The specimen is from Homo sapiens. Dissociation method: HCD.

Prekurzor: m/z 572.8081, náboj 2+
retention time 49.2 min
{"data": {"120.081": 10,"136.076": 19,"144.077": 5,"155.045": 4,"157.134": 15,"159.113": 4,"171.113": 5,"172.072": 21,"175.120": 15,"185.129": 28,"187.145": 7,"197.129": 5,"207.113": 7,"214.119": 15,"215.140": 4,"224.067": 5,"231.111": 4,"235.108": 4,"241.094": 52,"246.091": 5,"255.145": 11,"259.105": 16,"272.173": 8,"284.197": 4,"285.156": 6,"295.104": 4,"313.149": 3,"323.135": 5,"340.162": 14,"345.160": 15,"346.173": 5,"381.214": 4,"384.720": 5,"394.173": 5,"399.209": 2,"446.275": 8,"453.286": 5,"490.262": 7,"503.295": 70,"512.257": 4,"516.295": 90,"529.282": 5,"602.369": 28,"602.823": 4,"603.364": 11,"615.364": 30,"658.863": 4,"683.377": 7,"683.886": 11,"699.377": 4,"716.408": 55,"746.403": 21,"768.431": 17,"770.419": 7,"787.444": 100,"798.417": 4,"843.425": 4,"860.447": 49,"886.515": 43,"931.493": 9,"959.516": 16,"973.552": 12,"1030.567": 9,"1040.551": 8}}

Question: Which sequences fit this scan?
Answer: NGSVANVGGTLR
Conf.: secure, 99%

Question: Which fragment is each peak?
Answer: a_2 144.077 | b_2-NH3 155.045 | int. VA 171.113 | b_2 172.072 | y_1 175.120 | int. TL-CO 187.145 | int. TL-H2O 197.129 | int. NV 214.119 | int. TL 215.140 | a_3 231.111 | b_3-H2O 241.094 | b_3 259.105 | int. VAN 285.156 | b_4-H2O 340.162 | y_4 446.275 | y_5 503.295 | y_6 602.369 | y_7-NH3 699.377 | y_7 716.408 | y_8-NH3 770.419 | y_8 787.444 | y_9 886.515 | y_10 973.552 | y_11 1030.567

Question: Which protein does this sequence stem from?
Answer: Acyl-coenzyme A thioesterase 1 (ACOT1, Q86TX2), residues 255 to 266.

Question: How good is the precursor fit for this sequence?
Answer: The error is +1.8 ppm relative to the theoretical m/z of 572.8071.

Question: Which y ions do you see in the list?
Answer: y1, y4, y5, y6, y7, y8, y9, y10 and y11.

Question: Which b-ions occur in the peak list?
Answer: b2 and b3.